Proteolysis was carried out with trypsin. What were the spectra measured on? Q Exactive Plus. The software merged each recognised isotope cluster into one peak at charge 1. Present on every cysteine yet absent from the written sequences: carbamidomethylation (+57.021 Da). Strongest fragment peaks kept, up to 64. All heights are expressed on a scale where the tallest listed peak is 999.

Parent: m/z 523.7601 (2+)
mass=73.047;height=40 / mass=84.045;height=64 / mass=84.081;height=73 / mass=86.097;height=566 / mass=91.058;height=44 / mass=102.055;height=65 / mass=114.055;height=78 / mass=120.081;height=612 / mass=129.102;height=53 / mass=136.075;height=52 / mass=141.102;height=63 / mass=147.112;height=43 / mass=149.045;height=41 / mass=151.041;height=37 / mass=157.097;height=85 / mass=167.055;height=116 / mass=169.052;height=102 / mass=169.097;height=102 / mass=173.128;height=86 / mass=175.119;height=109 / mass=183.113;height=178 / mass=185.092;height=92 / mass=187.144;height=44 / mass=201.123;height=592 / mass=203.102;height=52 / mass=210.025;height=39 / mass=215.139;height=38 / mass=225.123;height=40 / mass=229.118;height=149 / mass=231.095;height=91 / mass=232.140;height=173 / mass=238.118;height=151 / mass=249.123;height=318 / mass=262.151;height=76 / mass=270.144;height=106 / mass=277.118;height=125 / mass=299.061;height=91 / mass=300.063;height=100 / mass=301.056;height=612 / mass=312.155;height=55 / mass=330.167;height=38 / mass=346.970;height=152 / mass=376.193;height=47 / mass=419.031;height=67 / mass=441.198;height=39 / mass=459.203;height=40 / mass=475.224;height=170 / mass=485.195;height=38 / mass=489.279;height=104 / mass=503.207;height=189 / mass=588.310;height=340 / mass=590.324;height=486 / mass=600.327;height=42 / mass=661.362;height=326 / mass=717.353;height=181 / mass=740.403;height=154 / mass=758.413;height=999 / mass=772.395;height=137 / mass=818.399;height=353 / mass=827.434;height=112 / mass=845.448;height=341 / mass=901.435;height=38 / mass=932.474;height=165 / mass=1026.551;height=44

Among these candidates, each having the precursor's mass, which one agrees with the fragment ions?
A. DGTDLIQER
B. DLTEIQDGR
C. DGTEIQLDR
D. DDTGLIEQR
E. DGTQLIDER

DLTEIQDGR, listed as B. Count of matched b and y ions: 1 for A, 10 for B, 1 for C, 1 for D and 1 for E.

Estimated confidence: 99%
Annotated peaks: immonium E-H2O at 84.045 | immonium L/I at 86.097 | immonium E at 102.055 | y1+ at 175.119 | a2+ at 201.123 | b2+ at 229.118 | y2+ at 232.140 | y4++ at 238.118 | b3-H2O+ at 312.155 | b3+ at 330.167 | b4-H2O+ at 441.198 | b4+ at 459.203 | y4+ at 475.224 | y5+ at 588.310 | y6+ at 717.353 | y7+ at 818.399